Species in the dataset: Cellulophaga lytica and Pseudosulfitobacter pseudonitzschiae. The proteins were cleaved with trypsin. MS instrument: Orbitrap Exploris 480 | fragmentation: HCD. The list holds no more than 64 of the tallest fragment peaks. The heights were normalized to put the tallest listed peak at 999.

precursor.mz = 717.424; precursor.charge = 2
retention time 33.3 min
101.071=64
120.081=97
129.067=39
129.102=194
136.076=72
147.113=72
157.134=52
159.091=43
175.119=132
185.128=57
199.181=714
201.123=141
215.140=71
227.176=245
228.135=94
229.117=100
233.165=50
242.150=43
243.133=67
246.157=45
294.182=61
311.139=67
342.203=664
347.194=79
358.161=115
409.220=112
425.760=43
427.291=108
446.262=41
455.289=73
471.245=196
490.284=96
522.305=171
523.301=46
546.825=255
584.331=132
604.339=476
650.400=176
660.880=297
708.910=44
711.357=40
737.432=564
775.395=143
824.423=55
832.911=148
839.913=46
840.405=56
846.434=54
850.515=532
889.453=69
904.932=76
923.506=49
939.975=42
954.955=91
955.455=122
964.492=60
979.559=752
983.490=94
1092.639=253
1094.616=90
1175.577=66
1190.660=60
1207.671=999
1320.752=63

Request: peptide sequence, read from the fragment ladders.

Precursor (2+) at m/z 717.424: neutral mass 1432.833 Da.

y series from the C-terminal end, starting value H2O + H+ (19.018):
y1 175.119: +156.101 = R
y2 246.157: +71.038 = A
y3 409.220: +163.063 = Y
y4 522.305: +113.085 = L/I
y5 650.400: +128.095 = K
y6 737.432: +87.032 = S
y7 850.515: +113.083 = L/I
y8 979.559: +129.044 = E
y9 1092.639: +113.080 = L/I
y10 1207.671: +115.032 = D
y11 1320.752: +113.081 = L/I
Final y -> MH+: 113.09 = L/I

b series, read from the N-terminus, beginning at a proton (1.007):
b2 227.176: +226.169 = a mass that would fit L/I + L/I
b3 342.203: +115.027 = D
b4 455.289: +113.086 = L/I
b5 584.331: +129.042 = E

Sequence matched: IIDIELSKLYAR (theoretical mass 1432.829 Da). The ladders do not distinguish L from I.

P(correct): 99%
Peak labels: imm Y (136.076), y1+ (175.119), a2+ (199.181), internal LS (201.123), internal IE-CO (215.140), b2+ (227.176), internal ID (229.117), internal IE (243.133), y2+ (246.157), b3+ (342.203), internal DIE (358.161), y3+ (409.220), y7++ (425.760), a4+ (427.291), b4+ (455.289), internal IDIE (471.245), y8++ (490.284), y4+ (522.305), y9++ (546.825), b5+ (584.331), y10++ (604.339), y5+ (650.400), y11++ (660.880), precursor-NH3++ (708.910), y6+ (737.432), y7+ (850.515), y8+ (979.559), y9+ (1092.639), y10+ (1207.671), y11+ (1320.752)